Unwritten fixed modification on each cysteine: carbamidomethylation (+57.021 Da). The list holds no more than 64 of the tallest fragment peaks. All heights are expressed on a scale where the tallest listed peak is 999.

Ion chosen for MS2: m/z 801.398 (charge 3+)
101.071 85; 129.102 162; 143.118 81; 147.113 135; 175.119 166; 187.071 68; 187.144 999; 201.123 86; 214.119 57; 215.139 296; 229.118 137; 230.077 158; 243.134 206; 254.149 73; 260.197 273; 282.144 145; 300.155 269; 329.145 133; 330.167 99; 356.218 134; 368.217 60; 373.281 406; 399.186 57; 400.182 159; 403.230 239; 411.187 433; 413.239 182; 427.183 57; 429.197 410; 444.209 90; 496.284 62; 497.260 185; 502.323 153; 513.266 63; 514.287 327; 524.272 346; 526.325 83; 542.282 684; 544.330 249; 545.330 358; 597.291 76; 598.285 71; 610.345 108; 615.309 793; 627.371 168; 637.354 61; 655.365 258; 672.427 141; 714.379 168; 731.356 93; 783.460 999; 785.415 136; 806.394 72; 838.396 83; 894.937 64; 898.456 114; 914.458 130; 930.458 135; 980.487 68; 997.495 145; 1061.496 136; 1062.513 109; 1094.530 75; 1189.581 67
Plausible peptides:
1) TLDNVAIVEEEKM[Oxidation]EAVPDVER (prob. 99%)
Modified residues: oxidation on M13
Molecular formula: C101H168N26O39S
Intensity explained: 40%
Bonds covered: 14 of 20
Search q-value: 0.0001
From protein: (E3-independent) E2 ubiquitin-conjugating enzyme (UBE2O, Q9C0C9)
Measured neutral mass: 2401.172 Da
Stretches of unproven order: T1-L2, V8-E11, P17-D18, V19-E20
Assigned peaks: 175.119 -> y1, 403.230 -> y3, 615.309 -> y5, 714.379 -> y6, 785.415 -> y7, 914.458 -> y8, 1061.496 -> y9, 1189.581 -> y10, 838.396 -> y14(2+), 894.937 -> y15(2+), 930.458 -> y16(2+), 1094.530 -> y19(2+), 215.139 -> b2, 330.167 -> b3, 444.209 -> b4, 598.285 -> y5-NH3, 997.495 -> y9-CH4SO, 806.394 -> y14-CH4SO(2+), 898.456 -> y16-CH4SO(2+), 427.183 -> b4-NH3, 597.291 -> b6-NH3, 187.144 -> a2, 282.144 -> internal EAV-H2O, 300.155 -> internal EAV, 329.145 -> internal DNV, 400.182 -> internal DNVA, 413.239 -> internal AIVE

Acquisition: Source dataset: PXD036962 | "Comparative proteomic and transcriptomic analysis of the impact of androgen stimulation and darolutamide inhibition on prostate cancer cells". The sample is from Homo sapiens. Recorded for this sample: strain: VCaP; material: prostate cancer cell line. The peptides result from digestion with trypsin. Precursors were fragmented using HCD; instrument: Q Exactive Plus.